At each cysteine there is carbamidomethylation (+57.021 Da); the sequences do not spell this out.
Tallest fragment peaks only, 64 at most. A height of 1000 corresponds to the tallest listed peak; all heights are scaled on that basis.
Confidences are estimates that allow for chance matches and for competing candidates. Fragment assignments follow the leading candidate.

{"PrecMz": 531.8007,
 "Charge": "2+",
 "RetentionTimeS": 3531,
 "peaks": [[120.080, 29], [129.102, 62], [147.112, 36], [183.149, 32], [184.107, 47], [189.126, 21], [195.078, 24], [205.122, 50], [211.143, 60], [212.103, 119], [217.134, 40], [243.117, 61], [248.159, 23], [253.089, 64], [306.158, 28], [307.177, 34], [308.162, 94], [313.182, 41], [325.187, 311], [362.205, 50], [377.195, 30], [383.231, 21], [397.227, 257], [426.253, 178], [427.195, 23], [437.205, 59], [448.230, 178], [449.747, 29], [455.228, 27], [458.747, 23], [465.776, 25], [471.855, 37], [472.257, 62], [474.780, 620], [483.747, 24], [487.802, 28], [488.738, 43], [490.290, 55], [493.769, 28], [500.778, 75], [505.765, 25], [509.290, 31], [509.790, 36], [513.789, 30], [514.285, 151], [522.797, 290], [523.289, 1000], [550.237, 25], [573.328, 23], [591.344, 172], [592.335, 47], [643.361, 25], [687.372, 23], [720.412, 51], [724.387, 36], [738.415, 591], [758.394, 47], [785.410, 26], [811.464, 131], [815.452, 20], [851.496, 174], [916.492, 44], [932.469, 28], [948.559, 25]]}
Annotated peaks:
m/z 147.112: y1
m/z 248.159: y2
m/z 362.205: y3
m/z 490.290: y4
m/z 591.344: y5
m/z 738.415: y6
m/z 851.496: y7
m/z 426.253: y7^2
m/z 948.559: y8
m/z 474.780: y8^2
m/z 212.103: b2
m/z 325.187: b3
m/z 472.257: b4
m/z 815.452: b7
m/z 916.492: b8
m/z 458.747: b8^2
m/z 129.102: y1-H2O
m/z 573.328: y5-H2O
m/z 720.412: y6-H2O
m/z 465.776: y8-H2O^2
m/z 195.078: b2-NH3
m/z 307.177: b3-H2O
m/z 308.162: b3-NH3
m/z 455.228: b4-NH3
m/z 449.747: b8-H2O^2
m/z 184.107: a2
m/z 522.797: precursor-H2O^2
m/z 523.289: precursor-NH3^2
m/z 183.149: internal PI-CO
m/z 211.143: internal PI
m/z 120.080: imm(F)
Possible sequences:
- NPIFTKNTK	secure
Error: -0.1 ppm
Bonds covered: 8 of 8
Precursor neutral mass: 1061.587 Da

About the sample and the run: Sample conditions: run type: standard. Fragmentation was done with HCD. The sample consists of synthetic peptides.